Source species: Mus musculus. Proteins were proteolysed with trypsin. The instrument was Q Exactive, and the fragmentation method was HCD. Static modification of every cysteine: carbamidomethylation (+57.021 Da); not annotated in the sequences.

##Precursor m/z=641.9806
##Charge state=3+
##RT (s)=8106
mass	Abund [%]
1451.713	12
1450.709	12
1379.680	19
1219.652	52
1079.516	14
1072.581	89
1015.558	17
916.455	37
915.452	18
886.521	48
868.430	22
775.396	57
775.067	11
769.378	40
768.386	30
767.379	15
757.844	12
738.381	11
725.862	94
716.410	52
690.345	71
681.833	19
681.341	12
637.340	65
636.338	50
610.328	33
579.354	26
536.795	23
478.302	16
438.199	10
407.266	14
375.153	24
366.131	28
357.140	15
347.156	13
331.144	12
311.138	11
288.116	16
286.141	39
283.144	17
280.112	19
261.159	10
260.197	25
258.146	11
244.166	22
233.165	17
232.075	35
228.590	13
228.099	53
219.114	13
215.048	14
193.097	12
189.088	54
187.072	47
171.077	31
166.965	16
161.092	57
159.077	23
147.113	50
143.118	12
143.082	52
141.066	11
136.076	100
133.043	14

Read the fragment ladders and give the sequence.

The uncharged mass of the precursor at m/z 641.9806 (3+) is 1922.920 Da.

Starting from water plus a proton (19.018), the y series reads from the C-terminus:
y1 147.113: +128.095 = K
y2 260.197: +113.084 = L/I
y3 407.266: +147.069 = F
y4 478.302: +71.036 = A
y5 579.354: +101.052 = T
y6 716.410: +137.056 = H
y8 886.521: +170.111 = tentatively A + V, or G + L/I, order unknown
y9 1015.558: +129.037 = E
y10 1072.581: +57.023 = G
y11 1219.652: +147.071 = F
y12 1379.680: +160.028 = C(+57.02)
y13 1450.709: +71.029 = A
From the final y ion to the whole peptide (MH+): 473.22 = unidentified residues

b series, N-terminal end first, starting from the mass of a proton (1.007):
b2 189.088: +188.081 = tentatively G + M, or S + T, order unknown
b(n) 375.153: +186.065 = tentatively W, or A + D, or E + G, order unknown

Given the precursor mass, the b ion at 375.153 and the y ion at 1450.709 break bonds that are 99.07 apart: V

These steps get as far as [188.081][186.065]VACFGE[170.111]HTAFLK, leaving the gaps open. Any L could be I.

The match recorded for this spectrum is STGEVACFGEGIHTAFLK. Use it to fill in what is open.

ST weighs 188.080, for the gap of 188.081.
GE weighs 186.064, for the gap of 186.065.
GI weighs 170.106, for the gap of 170.111.
Peptide mass: 1922.920 Da (calculated).

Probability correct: 99%
Interpreted peaks: {"y13^2": 725.862, "y10": 1072.581, "y12^2": 690.345, "y14^2": 775.396, "a2": 161.092, "b2": 189.088, "b3-H2O": 228.099, "y6": 716.410, "y11": 1219.652, "y1": 147.113, "y8": 886.521, "GE internal": 187.072, "GEV internal": 286.141, "AC internal": 232.075, "y11^2": 610.328, "b2-H2O": 171.077, "y5": 579.354, "y2": 260.197, "b4": 375.153, "y10^2": 536.795, "TG internal": 159.077, "y16^2": 868.430, "y12": 1379.680, "y12-NH3^2": 681.833, "FL-CO internal": 233.165, "y9": 1015.558, "y4": 478.302, "b4-H2O": 357.140, "y3": 407.266, "imm(C(cam))": 133.043, "a4": 347.156, "AF internal": 219.114, "y12-H2O^2": 681.341, "VAC internal": 331.144, "y13+i": 1451.713, "y13": 1450.709, "TG-H2O internal": 141.066, "FL internal": 261.159}